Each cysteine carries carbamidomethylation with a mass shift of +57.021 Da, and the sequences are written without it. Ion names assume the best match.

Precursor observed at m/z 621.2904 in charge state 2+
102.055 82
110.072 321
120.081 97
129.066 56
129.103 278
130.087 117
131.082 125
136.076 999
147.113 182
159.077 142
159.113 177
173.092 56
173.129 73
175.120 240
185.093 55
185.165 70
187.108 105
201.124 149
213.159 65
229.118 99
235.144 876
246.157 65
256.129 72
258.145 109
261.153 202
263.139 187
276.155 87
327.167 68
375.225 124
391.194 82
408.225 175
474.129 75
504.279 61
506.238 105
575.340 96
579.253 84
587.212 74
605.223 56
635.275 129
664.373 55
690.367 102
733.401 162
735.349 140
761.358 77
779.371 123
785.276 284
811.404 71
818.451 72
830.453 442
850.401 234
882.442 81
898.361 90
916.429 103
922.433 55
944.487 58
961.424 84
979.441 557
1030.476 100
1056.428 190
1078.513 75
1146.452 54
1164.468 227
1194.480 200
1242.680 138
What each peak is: 136.076 is immonium Y; 235.144 is a_2; 979.441 is y_8; 129.103 is y_1-H2O; 850.401 is y_7; 263.139 is b_2; 147.113 is y_1; 375.225 is y_3; 130.087 is y_1-NH3; 258.145 is y_2-H2O; 690.367 is y_6; 575.340 is y_5; 276.155 is y_2; 961.424 is y_8-H2O; 102.055 is immonium E; 1078.513 is y_9
Potential peptides:
1. YVECDSLVEK - confident, 99%
Modified residues: only the fixed ones; Precursor mass error: +1.4 ppm; Intensity explained: 42%; Backbone bonds with an ion: 8 of 9; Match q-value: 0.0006; Order not shown by the fragments: S6-L7

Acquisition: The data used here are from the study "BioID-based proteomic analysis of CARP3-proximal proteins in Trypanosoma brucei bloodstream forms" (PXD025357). The sample material stems from Trypanosoma brucei. The study asks which proteins lie close to the flagellar tip protein CARP3, which is needed for social motility and tsetse fly salivary gland colonization in Trypanosoma brucei. Recorded for this sample: material: cells; time: bloodstream form. Digested with trypsin. Acquired on Q Exactive. The peak lists were processed by MaxQuant, which moves fragments of known charge to their 1+ m/z.